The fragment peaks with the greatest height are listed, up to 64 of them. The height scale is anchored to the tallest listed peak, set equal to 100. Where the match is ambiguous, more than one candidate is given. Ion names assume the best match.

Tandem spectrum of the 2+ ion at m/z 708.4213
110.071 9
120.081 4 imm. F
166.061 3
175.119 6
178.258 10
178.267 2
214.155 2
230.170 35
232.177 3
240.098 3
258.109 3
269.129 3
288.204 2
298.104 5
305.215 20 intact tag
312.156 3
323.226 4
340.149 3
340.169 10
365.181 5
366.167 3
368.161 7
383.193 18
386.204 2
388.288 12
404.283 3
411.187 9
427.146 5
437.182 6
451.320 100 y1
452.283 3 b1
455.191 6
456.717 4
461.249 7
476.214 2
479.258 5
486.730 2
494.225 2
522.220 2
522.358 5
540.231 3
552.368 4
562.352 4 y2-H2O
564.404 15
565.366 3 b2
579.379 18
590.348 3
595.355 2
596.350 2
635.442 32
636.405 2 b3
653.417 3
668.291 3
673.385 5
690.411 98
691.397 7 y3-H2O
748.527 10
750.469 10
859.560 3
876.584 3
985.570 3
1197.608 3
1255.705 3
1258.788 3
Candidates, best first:
* (tmtpro)-FLAAEEK(tmtpro), 90%
Molecular formula: C53[13C]14H108N10[15N]4O18; Precursor error: -2.6 ppm; Share of listed intensity explained: 25%; Backbone bonds with an ion: 4 of 6; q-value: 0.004; Organism: Mus musculus; Observed mass: 1414.828 Da; Residues whose order the peaks leave open: A4-E6

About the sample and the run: The sample derives from Mus musculus. Sample details: material: heart. The proteins underwent trypsin digestion. Spectra from Orbitrap Fusion Lumos, fragmentation method HCD.